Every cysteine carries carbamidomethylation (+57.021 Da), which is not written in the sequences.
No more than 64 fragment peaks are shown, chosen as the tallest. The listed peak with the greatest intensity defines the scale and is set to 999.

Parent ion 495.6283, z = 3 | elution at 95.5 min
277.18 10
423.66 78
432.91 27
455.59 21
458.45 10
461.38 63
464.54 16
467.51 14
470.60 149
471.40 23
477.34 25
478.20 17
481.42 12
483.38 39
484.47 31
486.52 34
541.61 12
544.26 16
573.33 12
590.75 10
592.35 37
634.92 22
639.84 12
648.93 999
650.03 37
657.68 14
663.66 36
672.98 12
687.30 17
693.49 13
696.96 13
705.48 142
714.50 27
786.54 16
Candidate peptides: {"VKTQIEELKNILG": "99%"}
Elemental formula: C66H117N17O21
Theoretical neutral mass: 1483.8610 Da
Precursor error: +1.4 ppm
Backbone bonds with an ion: 3 of 12
Source protein: thioredoxin-dependent peroxiredoxin (NWMN_1755, A0A0H3K9A6)
Taxon: Staphylococcus aureus
Fragment annotation:
592.35  b10++
648.93  b11++
705.48  b12++

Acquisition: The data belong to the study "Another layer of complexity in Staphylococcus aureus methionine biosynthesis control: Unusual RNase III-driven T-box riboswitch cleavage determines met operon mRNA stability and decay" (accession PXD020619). The sample originates from Staphylococcus aureus subsp. aureus str. Newman. The digestion used trypsin. Fragmentation: CID. Fragment tolerance: 0.5 m/z.